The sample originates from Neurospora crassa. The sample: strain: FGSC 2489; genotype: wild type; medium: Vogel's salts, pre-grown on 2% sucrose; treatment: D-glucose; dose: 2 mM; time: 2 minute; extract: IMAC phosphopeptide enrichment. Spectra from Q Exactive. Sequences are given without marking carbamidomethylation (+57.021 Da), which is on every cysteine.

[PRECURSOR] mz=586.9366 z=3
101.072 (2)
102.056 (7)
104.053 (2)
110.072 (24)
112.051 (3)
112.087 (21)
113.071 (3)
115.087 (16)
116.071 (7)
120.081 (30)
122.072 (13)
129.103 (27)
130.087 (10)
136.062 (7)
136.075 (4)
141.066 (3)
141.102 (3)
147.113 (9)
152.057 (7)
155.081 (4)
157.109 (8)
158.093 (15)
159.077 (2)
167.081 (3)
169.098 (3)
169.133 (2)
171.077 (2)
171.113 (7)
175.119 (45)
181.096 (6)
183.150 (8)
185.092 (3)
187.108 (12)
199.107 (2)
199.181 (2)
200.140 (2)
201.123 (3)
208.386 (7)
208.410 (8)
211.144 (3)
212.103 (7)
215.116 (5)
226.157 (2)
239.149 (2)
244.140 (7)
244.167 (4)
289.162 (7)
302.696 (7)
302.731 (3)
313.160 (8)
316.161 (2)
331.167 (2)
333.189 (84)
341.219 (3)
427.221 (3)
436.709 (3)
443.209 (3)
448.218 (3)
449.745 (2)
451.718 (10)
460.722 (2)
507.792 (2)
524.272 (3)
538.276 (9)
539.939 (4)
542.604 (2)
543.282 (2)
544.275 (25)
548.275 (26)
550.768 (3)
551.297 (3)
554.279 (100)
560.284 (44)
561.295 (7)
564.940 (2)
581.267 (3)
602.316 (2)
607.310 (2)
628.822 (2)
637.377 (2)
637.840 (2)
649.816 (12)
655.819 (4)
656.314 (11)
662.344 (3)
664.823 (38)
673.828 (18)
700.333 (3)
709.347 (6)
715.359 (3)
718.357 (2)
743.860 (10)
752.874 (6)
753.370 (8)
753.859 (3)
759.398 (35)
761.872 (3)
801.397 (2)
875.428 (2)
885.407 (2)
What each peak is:
ion	m/z
y1 +R	175.119
y3 +TG	333.189
y4 +D	448.218
y5 +L	561.295
y6 +T	662.344
y7 +P	759.398
y9^2+ +VR	507.792
y10^2+ +S	551.297
b2 +RS	244.140
b3 +S	331.167
b11^2+	656.314
y1-H2O	157.109
y1-NH3	158.093
y2-NH3	215.116
y3-NH3	316.161
y5-H2O	543.282
y5-NH3	544.275
y8-NH3^2+	449.745
y13-H3PO4^2+	709.347
y14-H3PO4^2+	752.874
b3-H2O	313.160
b8-H3PO4^2+	451.718
b10-H3PO4^2+	550.768
b11-H3PO4^2+	607.310
b12-H3PO4^2+	664.823
b13-H3PO4^2+	715.359
b14-H3PO4^2+	743.860
p-H3PO4^3+	554.279
p-NH3^3+	581.267
internal-TG-H2O	141.066
internal-TG	159.077
internal-SV-H2O	169.098
internal-PT-CO	171.113
internal-PT-H2O	181.096
internal-SV	187.108
internal-PT	199.107
internal-PTLD	427.221
imm(R-NH3)	112.087
y14-H3PO4^2+ 13C	753.370
y14-H3PO4^2+ 13C2	753.859
Suggested sequence: RSSS[Phospho]CSVRPTLDTGR (confidence 0.50) or RSS[Phospho]SCSVRPTLDTGR (confidence 0.25) or RSSSCS[Phospho]VRPTLDTGR (confidence 0.15)